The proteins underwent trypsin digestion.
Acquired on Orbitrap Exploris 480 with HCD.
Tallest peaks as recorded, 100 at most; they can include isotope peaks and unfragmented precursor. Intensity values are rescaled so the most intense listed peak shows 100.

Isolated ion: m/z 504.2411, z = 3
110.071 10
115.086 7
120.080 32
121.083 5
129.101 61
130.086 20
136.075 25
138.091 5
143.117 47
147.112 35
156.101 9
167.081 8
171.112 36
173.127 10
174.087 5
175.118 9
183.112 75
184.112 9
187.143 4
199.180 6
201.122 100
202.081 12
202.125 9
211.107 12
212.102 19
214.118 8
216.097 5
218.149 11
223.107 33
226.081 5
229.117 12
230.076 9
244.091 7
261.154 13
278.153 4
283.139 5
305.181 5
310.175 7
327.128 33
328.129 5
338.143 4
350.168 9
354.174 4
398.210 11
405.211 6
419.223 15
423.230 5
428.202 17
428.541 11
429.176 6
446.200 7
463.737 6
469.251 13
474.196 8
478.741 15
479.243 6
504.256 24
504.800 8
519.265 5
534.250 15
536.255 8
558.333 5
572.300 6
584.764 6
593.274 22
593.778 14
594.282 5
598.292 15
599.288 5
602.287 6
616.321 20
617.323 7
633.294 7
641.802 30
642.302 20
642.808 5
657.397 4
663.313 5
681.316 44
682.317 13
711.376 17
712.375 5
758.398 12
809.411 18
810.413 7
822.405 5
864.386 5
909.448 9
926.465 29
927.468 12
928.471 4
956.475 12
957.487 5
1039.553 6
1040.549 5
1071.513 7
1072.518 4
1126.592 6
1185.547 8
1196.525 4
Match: EVPNDFKFDNSAK, 0.99
Precursor mass error: -5.6 ppm; Backbone bonds with an ion: 11 of 12; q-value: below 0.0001; Precursor neutral mass: 1509.701 Da; Order not fixed by the main ion series: E1-V2
Explained peaks:
- 147.112: y1
- 218.149: y2
- 305.181: y3
- 419.223: y4
- 534.250: y5
- 681.316: y6
- 809.411: y7
- 405.211: y7^2
- 956.475: y8
- 478.741: y8^2
- 1071.513: y9
- 536.255: y9^2
- 1185.547: y10
- 593.274: y10^2
- 641.802: y11^2
- 428.202: y11^3
- 229.117: b2
- 129.101: y1-H2O
- 130.086: y1-NH3
- 663.313: y6-H2O
- 584.764: y10-NH3^2
- 633.294: y11-NH3^2
- 211.107: b2-H2O
- 201.122: a2
- 327.128: PND internal
- 474.196: PNDF internal
- 602.287: PNDFK internal
- 120.080: imm. F
- 121.083: imm. F isotope
- 202.125: a2 isotope
- 328.129: PND internal isotope
- 479.243: y8^2 isotope
- 593.778: y10^2 isotope
- 594.282: y10^2 2nd isotope
- 642.302: y11^2 isotope
- 642.808: y11^2 2nd isotope
- 682.317: y6 isotope
- 810.413: y7 isotope
- 1072.518: y9 isotope
Looks chimeric with: VAVNSLSQLEAHNK (3+, m/z 503.94): b2 171.112, y2 261.154, y3 398.210, y4 469.251, y5 598.292, y6 711.376, y8 926.465, y9 1039.553